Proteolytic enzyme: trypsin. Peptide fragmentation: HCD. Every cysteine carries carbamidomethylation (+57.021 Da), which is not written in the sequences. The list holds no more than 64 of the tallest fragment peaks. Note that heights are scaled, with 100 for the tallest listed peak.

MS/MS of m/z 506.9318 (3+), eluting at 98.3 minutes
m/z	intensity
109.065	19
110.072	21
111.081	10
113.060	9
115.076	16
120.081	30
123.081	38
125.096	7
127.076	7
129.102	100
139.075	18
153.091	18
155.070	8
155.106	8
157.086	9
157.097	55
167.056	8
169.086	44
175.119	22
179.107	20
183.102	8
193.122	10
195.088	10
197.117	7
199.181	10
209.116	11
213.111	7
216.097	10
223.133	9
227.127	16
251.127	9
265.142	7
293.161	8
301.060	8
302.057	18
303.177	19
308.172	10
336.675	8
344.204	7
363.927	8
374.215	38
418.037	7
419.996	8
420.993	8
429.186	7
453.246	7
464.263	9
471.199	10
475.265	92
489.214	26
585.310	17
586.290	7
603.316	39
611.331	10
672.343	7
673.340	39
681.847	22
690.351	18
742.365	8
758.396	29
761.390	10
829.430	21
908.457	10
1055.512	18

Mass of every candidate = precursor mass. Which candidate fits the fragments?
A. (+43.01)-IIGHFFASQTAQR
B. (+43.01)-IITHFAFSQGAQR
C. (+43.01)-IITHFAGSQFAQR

A
b and y ions that find a matching peak: 15 for A, 5 for B and 5 for C.

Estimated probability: 0.99
Annotated peaks: Imm-H (110.072), Imm-F (120.081), a1 (129.102), b1 (157.097), y1 (175.119), internal GH (195.088), internal SQ (216.097), y5-H2O++ (293.161), y2 (303.177), internal IGH (308.172), y6-H2O++ (336.675), y3 (374.215), b4 (464.263), y4 (475.265), y5-H2O (585.310), y5-NH3 (586.290), y5 (603.316), b5 (611.331), y6-H2O (672.343), y12++ (681.847), y6 (690.351), b6 (758.396), y7 (761.390), b7 (829.430), y8 (908.457), y9 (1055.512)